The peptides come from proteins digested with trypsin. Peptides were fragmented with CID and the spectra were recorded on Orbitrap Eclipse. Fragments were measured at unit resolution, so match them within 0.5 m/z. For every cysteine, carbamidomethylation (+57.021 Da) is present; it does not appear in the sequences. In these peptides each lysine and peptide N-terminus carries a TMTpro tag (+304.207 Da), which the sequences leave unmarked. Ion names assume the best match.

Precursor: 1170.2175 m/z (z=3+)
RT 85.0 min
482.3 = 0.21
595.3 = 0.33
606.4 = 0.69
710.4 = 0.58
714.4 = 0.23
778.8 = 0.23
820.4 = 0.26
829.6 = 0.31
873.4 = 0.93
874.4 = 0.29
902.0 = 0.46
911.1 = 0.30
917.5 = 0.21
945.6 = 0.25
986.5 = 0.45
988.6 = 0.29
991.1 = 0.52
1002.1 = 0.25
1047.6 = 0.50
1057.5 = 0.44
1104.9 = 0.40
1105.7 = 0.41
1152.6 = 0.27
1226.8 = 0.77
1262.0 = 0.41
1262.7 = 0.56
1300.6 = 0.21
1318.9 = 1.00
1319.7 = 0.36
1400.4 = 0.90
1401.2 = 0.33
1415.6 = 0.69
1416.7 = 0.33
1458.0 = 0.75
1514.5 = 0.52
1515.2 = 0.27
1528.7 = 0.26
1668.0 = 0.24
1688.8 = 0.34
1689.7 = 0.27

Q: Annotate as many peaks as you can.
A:
| m/z | ion |
|---|---|
| 482.3 | y_3 |
| 595.3 | y_4 |
| 710.4 | y_5 |
| 873.4 | y_6 |
| 986.5 | y_7 |
| 1057.5 | y_8 |
| 1300.6 | y_10 |
| 1415.6 | y_11 |
| 1528.7 | y_12 |
| 1688.8 | y_13 |
| 606.4 | b_8++ |
| 714.4 | b_10++ |
| 778.8 | b_11++ |
| 829.6 | b_12++ |
| 911.1 | b_13++ |
| 991.1 | b_14++ |
| 1047.6 | b_15++ |
| 1104.9 | b_16++ |
| 1226.8 | b_18++ |
| 1262.0 | b_19++ |
| 1318.9 | b_20++ |
| 1400.4 | b_21++ |
| 1458.0 | b_22++ |
| 1514.5 | b_23++ |
| 1668.0 | b_25++ |
| 917.5 | y_14-H2O++ |
| 820.4 | b_12-H2O++ |
| 902.0 | b_13-H2O++ |
| 874.4 | y_6 13C |
| 1416.7 | y_11 13C |
| 1689.7 | y_13 13C |

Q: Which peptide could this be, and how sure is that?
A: SVHQLVENTDETYCIDNEALYDICFR
Posterior probability: 99%

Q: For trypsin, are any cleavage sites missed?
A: Zero missed sites.

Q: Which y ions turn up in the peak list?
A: y3, y4, y5, y6, y7, y8, y10, y11, y12 and y13.